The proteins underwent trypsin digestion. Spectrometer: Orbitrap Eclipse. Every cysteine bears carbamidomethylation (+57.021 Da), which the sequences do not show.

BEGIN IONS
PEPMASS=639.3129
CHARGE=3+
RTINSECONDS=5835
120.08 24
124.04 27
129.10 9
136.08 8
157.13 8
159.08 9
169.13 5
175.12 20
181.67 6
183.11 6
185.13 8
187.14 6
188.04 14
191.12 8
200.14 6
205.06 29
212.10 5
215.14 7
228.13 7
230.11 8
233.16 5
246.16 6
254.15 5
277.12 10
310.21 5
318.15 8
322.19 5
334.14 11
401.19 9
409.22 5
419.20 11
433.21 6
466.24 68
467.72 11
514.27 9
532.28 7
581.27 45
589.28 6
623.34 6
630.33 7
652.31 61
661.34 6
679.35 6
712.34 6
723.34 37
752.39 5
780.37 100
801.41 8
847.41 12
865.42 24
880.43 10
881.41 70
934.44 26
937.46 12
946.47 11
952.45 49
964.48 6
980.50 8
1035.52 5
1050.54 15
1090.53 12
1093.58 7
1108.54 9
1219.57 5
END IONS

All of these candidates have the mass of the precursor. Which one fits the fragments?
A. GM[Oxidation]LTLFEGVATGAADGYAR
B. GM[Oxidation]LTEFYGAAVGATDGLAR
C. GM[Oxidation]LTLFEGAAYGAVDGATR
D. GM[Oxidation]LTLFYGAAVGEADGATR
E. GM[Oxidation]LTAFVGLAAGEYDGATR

GM[Oxidation]LTLFEGVATGAADGYAR (A). Matching b and y ions: 19 for A, 5 for B, 9 for C, 7 for D and 4 for E.

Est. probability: 99%
Ions assigned:
| m/z | ion |
|---|---|
| 120.08 | imm F |
| 136.08 | imm Y |
| 159.08 | internal TG |
| 175.12 | y1 |
| 187.14 | internal LT-CO |
| 205.06 | b2 |
| 212.10 | internal ATG-H2O |
| 215.14 | internal LT |
| 228.13 | internal GVA |
| 230.11 | internal ATG |
| 246.16 | y2 |
| 254.15 | b3-CH4SO |
| 277.12 | internal FE |
| 318.15 | b3 |
| 334.14 | internal FEG |
| 401.19 | b4-H2O |
| 409.22 | y3 |
| 419.20 | b4 |
| 433.21 | internal FEGV |
| 466.24 | y4 |
| 467.72 | y10-H2O^2 |
| 514.27 | b5-H2O |
| 532.28 | b5 |
| 581.27 | y5 |
| 652.31 | y6 |
| 661.34 | b6-H2O |
| 679.35 | b6 |
| 723.34 | y7 |
| 780.37 | y8 |
| 801.41 | b8-CH4SO |
| 847.41 | b8-H2O |
| 865.42 | b8 |
| 881.41 | y9 |
| 934.44 | y10-H2O |
| 946.47 | b9-H2O |
| 952.45 | y10 |
| 964.48 | b9 |
| 1035.52 | b10 |
| 1090.53 | y12-H2O |
| 1108.54 | y12 |
| 1219.57 | y13-H2O |